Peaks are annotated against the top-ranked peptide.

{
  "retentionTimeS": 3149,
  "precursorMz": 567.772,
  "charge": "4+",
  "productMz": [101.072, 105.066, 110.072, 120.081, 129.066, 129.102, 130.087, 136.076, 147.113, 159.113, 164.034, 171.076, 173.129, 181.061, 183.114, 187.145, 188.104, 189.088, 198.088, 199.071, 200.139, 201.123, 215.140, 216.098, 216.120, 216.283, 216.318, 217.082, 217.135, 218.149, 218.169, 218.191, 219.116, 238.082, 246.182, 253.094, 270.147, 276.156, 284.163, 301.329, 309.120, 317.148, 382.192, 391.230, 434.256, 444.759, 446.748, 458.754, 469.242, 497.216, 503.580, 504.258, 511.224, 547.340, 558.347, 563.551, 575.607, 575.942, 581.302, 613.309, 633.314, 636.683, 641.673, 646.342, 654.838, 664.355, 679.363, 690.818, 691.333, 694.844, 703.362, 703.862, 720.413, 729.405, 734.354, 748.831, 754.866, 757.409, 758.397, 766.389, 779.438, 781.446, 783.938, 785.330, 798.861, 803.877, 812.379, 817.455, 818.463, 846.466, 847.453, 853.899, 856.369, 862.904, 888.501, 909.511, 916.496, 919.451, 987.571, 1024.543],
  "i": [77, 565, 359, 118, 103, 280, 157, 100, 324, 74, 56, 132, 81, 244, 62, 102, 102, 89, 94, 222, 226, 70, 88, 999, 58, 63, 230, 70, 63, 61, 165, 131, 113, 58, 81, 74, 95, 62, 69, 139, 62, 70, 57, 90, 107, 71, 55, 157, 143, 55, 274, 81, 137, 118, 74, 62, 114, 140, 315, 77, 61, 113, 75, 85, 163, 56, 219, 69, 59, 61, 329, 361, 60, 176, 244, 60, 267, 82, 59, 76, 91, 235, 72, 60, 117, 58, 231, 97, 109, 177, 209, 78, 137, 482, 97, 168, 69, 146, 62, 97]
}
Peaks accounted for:
| m/z | ion |
|---|---|
| 101.072 | immonium Q |
| 110.072 | immonium H |
| 120.081 | immonium F |
| 129.102 | y(1)-H2O |
| 130.087 | y(1)-NH3 |
| 147.113 | y(1) |
| 187.145 | int(LT-CO) |
| 188.104 | a(2) |
| 189.088 | int(TD-CO) |
| 198.088 | b(2)-H2O |
| 199.071 | b(2)-NH3 |
| 215.140 | int(LT) |
| 216.098 | b(2) |
| 217.082 | int(TD) |
| 253.094 | int(HD) |
| 317.148 | b(3) |
| 382.192 | int(HLM) |
| 391.230 | y(6)²⁺ |
| 434.256 | y(3) |
| 446.748 | y(7)-NH3²⁺ |
| 469.242 | y(11)³⁺ |
| 497.216 | int(PFHD) |
| 503.580 | y(12)³⁺ |
| 504.258 | y(8)-NH3²⁺ |
| 547.340 | y(4) |
| 575.607 | y(14)³⁺ |
| 575.942 | y(14)³⁺ iso1 |
| 581.302 | y(9)²⁺ |
| 613.309 | y(15)³⁺ |
| 654.838 | y(10)²⁺ |
| 694.844 | y(11)-NH3²⁺ |
| 703.362 | y(11)²⁺ |
| 703.862 | y(11)²⁺ iso1 |
| 754.866 | y(12)²⁺ |
| 781.446 | y(6) |
| 803.877 | y(13)-NH3²⁺ |
| 812.379 | y(13)²⁺ |
| 853.899 | y(14)-H2O²⁺ |
| 862.904 | y(14)²⁺ |
| 909.511 | y(7) |
| 919.451 | y(15)²⁺ |
| 1024.543 | y(8) |
Potential peptides:
1. SQTNLTDCPFHDQPHLMRK	near certain
PTMs: none | Theoretical neutral mass: 2267.0576 Da | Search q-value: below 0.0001 | Protein match: Cystatin-C (Cst3, P21460) | Residues: 96-114 | Neutral mass: 2267.059 Da | Order not shown by the fragments: S1-Q2, P14-H15, M17-R18

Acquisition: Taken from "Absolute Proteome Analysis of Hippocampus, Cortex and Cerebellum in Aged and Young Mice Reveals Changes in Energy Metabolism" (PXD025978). Sample organism: Mus musculus. Experimental condition: strain: C57BL/10J; extract: SDS lysate, MED FASP LysC and trypsin digest. Proteins were digested with trypsin. Run on Q Exactive HF, fragmented with HCD.